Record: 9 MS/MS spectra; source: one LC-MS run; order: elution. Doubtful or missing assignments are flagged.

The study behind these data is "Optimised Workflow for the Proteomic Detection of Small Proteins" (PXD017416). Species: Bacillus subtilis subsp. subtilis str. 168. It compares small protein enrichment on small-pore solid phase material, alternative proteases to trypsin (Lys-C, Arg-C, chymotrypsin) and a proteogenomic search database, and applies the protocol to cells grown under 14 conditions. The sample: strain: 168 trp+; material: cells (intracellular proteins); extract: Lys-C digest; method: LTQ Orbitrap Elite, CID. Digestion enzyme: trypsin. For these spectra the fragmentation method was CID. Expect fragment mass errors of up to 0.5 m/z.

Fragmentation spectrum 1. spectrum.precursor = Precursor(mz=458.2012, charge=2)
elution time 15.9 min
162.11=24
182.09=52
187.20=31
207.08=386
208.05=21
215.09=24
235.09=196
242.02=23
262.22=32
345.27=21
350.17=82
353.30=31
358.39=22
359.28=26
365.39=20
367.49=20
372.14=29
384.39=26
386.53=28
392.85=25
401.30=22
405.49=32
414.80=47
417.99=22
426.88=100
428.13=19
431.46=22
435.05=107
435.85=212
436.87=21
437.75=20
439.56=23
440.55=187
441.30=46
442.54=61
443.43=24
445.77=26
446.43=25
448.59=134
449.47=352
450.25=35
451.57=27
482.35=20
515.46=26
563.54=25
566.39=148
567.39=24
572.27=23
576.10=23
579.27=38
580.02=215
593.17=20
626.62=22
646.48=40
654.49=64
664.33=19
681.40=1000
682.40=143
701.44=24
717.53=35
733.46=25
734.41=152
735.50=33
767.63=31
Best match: SFDGRGNY [fairly high]
Molecular formula: C39H54N12O14
Cleavages seen: 4 of 7
Source protein: Large ribosomal subunit protein uL5 (rplE, P12877)
Residues whose order the peaks leave open: S1-F2, G4-R5, G6-N7
Fragment ions:
y6: 681.40
a2: 207.08
p-H2O++: 449.47
b2: 235.09
b7: 734.41
y5: 566.39
y6 isotope: 682.40
b3: 350.17
y1: 182.09
b7 isotope: 735.50
y3: 353.30
y5 isotope: 567.39
y6-NH3: 664.33

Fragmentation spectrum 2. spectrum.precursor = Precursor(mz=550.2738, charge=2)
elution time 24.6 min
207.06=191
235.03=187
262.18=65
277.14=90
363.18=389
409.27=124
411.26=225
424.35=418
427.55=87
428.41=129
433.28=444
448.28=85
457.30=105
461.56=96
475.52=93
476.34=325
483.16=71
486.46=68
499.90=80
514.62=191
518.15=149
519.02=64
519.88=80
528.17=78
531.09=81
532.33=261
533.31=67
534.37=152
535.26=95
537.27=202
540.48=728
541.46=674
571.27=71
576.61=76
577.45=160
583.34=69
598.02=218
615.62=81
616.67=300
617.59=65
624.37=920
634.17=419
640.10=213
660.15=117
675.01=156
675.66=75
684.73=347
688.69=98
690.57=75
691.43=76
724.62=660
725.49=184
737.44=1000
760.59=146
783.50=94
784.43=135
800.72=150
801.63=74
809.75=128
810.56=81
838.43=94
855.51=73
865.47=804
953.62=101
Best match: AYQISQFDK [high]
Molecular formula: C50H74N12O16
Cleavages seen: 6 of 8
Source protein: Aspartyl/glutamyl-tRNA(Asn/Gln) amidotransferase subunit B (gatB, O30509)
Residues whose order the peaks leave open: A1-Y2, D8-K9
Fragment ions:
y6: 737.44
y5: 624.37
y7: 865.47
y7++: 433.28
b3: 363.18
b4: 476.34
y4: 537.27
a2: 207.06
b2: 235.03
y3: 409.27
b7: 838.43
a4: 448.28
b6: 691.43
y2: 262.18

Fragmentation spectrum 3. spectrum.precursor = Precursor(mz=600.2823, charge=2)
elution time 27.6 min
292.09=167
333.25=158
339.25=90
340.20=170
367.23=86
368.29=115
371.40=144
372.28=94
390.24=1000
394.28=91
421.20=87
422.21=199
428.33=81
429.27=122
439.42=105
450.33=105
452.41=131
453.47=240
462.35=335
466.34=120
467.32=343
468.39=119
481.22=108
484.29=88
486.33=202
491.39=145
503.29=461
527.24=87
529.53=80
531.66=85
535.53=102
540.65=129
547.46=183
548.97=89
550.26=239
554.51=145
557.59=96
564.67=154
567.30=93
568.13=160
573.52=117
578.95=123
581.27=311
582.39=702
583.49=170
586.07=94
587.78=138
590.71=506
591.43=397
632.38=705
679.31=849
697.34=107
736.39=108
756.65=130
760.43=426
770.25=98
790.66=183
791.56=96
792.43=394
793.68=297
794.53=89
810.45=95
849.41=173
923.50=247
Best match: EFYQEIGE(cam)K [medium]
Fragment ions:
y3: 390.24
b5-H2O: 679.31
y5: 632.38
y4: 503.29
y6: 760.43
p-H2O++: 591.43
b6-H2O: 792.43
y7++: 462.35
y7: 923.50
b4-H2O: 550.26
y4-NH3: 486.33
b3-H2O: 422.21
b7-H2O: 849.41
y2: 333.25
b5: 697.34
b6: 810.45

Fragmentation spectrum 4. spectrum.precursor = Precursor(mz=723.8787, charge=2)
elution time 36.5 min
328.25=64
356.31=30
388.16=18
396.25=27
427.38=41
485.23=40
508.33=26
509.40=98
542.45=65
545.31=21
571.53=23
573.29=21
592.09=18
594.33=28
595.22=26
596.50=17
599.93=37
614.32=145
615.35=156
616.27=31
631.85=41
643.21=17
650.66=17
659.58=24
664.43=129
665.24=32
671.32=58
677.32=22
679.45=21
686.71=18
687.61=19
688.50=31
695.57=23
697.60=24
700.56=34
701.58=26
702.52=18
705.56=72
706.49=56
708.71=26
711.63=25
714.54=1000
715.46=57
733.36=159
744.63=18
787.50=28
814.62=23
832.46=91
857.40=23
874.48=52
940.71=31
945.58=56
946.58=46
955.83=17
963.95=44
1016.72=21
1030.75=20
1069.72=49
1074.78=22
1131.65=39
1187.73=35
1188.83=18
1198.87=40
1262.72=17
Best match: IFRVVVPEEEET [high]
Molecular formula: C65H103N15O22
Cleavages seen: 6 of 11
Source protein: Transcription termination/antitermination protein NusG (nusG, Q06795)
Residues whose order the peaks leave open: I1-V5, P7-E8
Fragment ions:
b6: 714.54
y6: 733.36
b5: 615.35
b11++: 664.43
y7: 832.46
b6 isotope: 715.46
b9: 1069.72
b10: 1198.87
b5 isotope: 616.27
b8: 940.71
b6-NH3: 697.60

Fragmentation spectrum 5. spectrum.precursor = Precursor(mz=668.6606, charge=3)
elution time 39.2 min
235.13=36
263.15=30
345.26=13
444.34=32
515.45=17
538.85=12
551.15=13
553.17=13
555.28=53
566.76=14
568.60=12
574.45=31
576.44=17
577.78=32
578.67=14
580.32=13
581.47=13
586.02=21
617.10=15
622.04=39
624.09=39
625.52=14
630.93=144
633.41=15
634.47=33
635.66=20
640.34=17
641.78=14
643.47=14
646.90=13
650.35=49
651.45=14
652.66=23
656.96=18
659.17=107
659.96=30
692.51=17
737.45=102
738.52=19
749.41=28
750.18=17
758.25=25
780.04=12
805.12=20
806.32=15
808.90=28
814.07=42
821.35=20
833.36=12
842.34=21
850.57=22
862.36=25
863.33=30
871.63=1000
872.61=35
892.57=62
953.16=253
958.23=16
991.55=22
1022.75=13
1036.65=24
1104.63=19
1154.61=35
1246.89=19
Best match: VYDENHPIGEIYQDIAK [high]
Molecular formula: C90H134N22O30
Cleavages seen: 9 of 16
Source protein: Iron-sulfur cluster carrier protein (salA, P50863)
Residues whose order the peaks leave open: N5-H6, P7-I8, G9-E10, Q13-K17
Fragment ions:
y15++: 871.63
y16++: 953.16
y6: 737.45
y14++: 814.07
y11++: 624.09
a2: 235.13
b10: 1154.61
b11++: 634.47
b10++: 577.78
y5: 574.45
b2: 263.15
y13++: 749.41
b6: 758.25
y9: 1036.65
y7: 850.57
y6 isotope: 738.52

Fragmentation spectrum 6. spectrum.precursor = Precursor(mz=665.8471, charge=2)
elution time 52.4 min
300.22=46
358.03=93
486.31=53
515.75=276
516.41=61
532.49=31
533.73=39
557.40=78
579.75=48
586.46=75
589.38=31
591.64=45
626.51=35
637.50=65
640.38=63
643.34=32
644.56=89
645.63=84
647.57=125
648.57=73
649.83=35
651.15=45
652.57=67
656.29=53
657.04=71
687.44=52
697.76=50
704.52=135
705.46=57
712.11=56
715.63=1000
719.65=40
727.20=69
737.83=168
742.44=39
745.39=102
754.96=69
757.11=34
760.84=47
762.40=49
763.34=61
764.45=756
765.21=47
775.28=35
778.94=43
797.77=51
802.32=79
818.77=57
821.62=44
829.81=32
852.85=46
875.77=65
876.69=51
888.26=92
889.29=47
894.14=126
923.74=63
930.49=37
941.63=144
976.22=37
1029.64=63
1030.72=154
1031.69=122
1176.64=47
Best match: EFLPVTDQTPAL [medium]
Fragment ions:
y9: 941.63
y7: 745.39
y6: 644.56
b5: 586.46
y9-H2O: 923.74
b6: 687.44
y3: 300.22
b8: 930.49
y6-H2O: 626.51

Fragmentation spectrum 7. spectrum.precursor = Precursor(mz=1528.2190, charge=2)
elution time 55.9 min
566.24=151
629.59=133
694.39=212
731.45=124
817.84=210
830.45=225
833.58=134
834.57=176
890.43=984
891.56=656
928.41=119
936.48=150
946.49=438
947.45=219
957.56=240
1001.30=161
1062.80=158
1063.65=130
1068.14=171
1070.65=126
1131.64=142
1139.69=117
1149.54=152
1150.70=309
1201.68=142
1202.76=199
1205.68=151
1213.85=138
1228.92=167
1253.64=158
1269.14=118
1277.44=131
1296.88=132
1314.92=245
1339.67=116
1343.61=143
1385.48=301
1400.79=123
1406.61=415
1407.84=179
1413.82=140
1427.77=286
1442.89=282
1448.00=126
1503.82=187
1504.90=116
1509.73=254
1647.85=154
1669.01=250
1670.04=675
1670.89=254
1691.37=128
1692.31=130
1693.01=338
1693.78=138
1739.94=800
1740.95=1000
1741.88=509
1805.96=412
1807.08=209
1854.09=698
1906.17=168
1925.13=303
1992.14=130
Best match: AELEGDIFAPSAIAFDEQSATPVEMSAEK as its M+2 isotope [medium]; alternatively AELEGDIFAPSAIAFDEQ(deam)SATPVEMSAEK as its M+1 isotope [very low]
Deamidation and a 13C precursor both add about 1 Da.
Source protein: NADPH dehydrogenase (namA, P54550)
Fragment ions under the best match:
y16 isotope: 1740.95
y8: 890.43
y16: 1739.94
y8 isotope: 891.56
b9: 946.49
y13: 1406.61
b14: 1385.48
y15: 1669.01
b13: 1314.92
b9 isotope: 947.45
y6: 694.39
y14-H2O: 1503.82
y10: 1062.80
b16: 1647.85
y11: 1149.54
b12: 1201.68
y11-H2O: 1131.64
y12 or y24++: 1277.44
b19: 1992.14
y10 isotope: 1063.65
b9-H2O: 928.41
y14-H2O isotope: 1504.90

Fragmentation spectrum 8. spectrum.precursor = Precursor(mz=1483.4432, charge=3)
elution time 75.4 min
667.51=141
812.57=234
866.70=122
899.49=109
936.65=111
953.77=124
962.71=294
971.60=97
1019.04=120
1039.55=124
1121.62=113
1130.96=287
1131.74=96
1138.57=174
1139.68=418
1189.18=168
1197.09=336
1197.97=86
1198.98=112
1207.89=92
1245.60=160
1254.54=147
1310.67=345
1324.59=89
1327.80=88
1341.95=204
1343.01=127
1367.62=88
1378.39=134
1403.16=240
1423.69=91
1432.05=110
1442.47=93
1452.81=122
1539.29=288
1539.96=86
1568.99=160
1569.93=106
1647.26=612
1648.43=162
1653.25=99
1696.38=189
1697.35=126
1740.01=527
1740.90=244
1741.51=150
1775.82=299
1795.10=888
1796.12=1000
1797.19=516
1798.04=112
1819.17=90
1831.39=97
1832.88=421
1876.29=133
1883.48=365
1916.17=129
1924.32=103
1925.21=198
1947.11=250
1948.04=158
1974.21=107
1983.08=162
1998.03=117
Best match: PETIDQTNASVSQSQQDLIDQLLKPEVQ(deam)ESLTVLVDQLPK [medium]; alternatively PETIDQTNASVSQSQQDLIDQ(deam)LLKPEVQESLTVLVDQLPK [very low]
Positional isomers that this scan does not fully resolve.
Source protein: Uncharacterized protein YjlC (yjlC, O34633)
Fragment ions under the best match:
y29++: 1647.26
y31++: 1740.01
y33++: 1832.88
y20++: 1139.68
y34++: 1883.48
y23++: 1310.67
y21++: 1197.09
y32++: 1775.82
y17++: 962.71
y27++: 1539.29
y35++: 1947.11
y7: 812.57
y12: 1341.95
b35++: 1925.21
y30++: 1696.38
b11-H2O: 1138.57
b35-H2O++: 1916.17
y12 isotope: 1343.01
b10-H2O: 1039.55
y13-H2O: 1452.81
b8: 899.49
y17: 1924.32
b33++: 1819.17

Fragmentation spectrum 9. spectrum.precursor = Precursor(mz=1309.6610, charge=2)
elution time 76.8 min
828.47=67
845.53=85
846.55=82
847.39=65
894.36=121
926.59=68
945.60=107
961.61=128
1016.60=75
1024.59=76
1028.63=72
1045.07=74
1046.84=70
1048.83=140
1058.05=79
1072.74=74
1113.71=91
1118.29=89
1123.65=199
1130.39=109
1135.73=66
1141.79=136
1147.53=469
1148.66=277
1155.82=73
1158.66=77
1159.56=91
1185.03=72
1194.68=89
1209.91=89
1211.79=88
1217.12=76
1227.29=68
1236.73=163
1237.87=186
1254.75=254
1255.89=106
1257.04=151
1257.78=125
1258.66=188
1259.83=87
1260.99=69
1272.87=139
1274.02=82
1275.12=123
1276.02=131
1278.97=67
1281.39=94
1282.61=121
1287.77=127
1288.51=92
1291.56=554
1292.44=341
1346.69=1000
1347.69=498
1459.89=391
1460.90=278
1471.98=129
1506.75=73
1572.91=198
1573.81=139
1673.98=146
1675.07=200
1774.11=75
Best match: SLAVSTGTEVTLIAQGEDEQEALEK [fairly high]
Molecular formula: C110H184N28O45
Cleavages seen: 7 of 24
Source protein: HPr-like protein Crh (crh, O06976)
Residues whose order the peaks leave open: S1-L2, A3-V10, A14-Q15, G16-E17, D18-K25
Fragment ions:
y12: 1346.69
y12 isotope: 1347.69
y10: 1147.53
y13: 1459.89
y13 isotope: 1460.90
y10 isotope: 1148.66
b13-H2O: 1254.75
y14: 1572.91
y11-NH3: 1258.66
y15: 1673.98
b13: 1272.87
y14 isotope: 1573.81
b12-H2O: 1141.79
b15: 1471.98
y8: 961.61
b10: 945.60
b13-H2O isotope: 1255.89
y23++: 1209.91
y11-NH3 isotope: 1259.83
b13 isotope: 1274.02
y7 or b9: 846.55
b11-H2O: 1028.63
b11: 1046.84